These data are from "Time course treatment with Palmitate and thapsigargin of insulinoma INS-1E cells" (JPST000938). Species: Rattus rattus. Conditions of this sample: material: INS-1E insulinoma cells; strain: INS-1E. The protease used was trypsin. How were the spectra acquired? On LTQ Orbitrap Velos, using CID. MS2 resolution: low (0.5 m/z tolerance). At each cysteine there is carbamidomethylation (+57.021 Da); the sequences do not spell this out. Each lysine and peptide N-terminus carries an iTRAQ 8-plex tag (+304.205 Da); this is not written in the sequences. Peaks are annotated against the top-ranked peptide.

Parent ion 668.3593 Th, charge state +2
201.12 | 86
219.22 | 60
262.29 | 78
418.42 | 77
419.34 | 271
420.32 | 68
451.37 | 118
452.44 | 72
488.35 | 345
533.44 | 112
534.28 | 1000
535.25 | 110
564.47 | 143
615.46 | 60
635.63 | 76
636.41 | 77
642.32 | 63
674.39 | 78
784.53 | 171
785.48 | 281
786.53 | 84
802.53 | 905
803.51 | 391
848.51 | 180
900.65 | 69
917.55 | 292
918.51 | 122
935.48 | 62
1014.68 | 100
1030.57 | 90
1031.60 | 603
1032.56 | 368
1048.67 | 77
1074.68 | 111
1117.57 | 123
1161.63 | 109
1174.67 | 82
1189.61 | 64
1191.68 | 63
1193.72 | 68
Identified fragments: 534.28 (b2) | 802.53 (y7) | 1031.60 (b7-NH3) | 803.51 (y7 isotope) | 1032.56 (b7-NH3 isotope) | 488.35 (y4) | 917.55 (y8) | 785.48 (y7-NH3) | 419.34 (b1) | 848.51 (b5) | 784.53 (y7-H2O) | 535.25 (b2 isotope) | 1161.63 (b8) | 1030.57 (b7-H2O) | 786.53 (y7-NH3 isotope) | 674.39 (y6) | 1048.67 (b7) | 900.65 (y8-NH3) | 420.32 (b1 isotope) | 935.48 (b6)
Leading candidate: NDQGESLIR
Posterior probability: 99%
Monoisotopic mass: 1334.7097 Da
Precursor error: -4.2 ppm
Matched intensity: 76%
Cleavages seen: 7 of 8
Observed mass: 1334.704 Da
Order not fixed by the main ion series: G4-E5